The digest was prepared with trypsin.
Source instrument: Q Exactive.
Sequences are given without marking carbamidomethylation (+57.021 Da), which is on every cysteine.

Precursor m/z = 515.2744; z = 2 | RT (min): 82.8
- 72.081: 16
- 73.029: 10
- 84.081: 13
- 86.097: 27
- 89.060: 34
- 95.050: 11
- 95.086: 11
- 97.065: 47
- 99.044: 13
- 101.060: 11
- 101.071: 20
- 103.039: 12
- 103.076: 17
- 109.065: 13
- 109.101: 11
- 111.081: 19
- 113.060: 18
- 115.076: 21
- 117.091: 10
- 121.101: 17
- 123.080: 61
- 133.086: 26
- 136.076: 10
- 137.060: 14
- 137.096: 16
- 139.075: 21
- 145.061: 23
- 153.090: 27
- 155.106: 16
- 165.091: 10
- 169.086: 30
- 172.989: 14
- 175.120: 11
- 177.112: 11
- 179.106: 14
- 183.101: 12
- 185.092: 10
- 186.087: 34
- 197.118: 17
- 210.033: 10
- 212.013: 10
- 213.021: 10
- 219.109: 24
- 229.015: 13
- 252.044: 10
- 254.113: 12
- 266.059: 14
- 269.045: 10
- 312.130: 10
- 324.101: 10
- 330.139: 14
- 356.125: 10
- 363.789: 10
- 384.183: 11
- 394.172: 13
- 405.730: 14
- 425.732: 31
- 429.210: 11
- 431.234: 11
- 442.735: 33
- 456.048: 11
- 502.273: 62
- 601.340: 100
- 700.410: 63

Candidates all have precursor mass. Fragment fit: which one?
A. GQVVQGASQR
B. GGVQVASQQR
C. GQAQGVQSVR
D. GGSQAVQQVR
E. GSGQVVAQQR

Chosen: E (GSGQVVAQQR). Ion types: b and y; matched: 2 for A, 2 for B, 2 for C, 3 for D and 8 for E.

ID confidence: very high, 99%
Peak identities:
m/z 72.081: imm V
m/z 101.071: imm Q
m/z 145.061: b2
m/z 175.120: y1
m/z 312.130: b4-H2O
m/z 330.139: b4
m/z 429.210: b5
m/z 431.234: y3
m/z 502.273: y4
m/z 601.340: y5
m/z 700.410: y6